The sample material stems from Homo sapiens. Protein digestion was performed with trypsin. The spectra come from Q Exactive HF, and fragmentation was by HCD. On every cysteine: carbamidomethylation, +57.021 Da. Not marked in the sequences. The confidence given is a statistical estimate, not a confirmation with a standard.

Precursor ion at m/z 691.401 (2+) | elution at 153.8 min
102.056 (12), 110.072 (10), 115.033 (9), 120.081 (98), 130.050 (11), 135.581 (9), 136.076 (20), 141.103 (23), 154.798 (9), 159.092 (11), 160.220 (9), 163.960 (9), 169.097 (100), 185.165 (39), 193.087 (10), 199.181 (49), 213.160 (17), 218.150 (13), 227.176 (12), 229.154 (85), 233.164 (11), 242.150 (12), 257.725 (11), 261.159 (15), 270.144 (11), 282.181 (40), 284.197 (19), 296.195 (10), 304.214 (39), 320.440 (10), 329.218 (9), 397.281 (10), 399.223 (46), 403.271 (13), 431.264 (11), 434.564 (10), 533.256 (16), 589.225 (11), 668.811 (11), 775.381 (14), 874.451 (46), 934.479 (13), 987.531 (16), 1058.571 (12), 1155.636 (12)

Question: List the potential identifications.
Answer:
1) LLPAIVELAEDAK, 99%

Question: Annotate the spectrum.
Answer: a2 at 199.18 | y8 at 874.45 | y5 at 533.26 | y9 at 987.53 | y7 at 775.38 | y2 at 218.15 | y10 at 1058.57 | b2 at 227.18 | Imm-E at 102.06

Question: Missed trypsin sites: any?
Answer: No site was missed.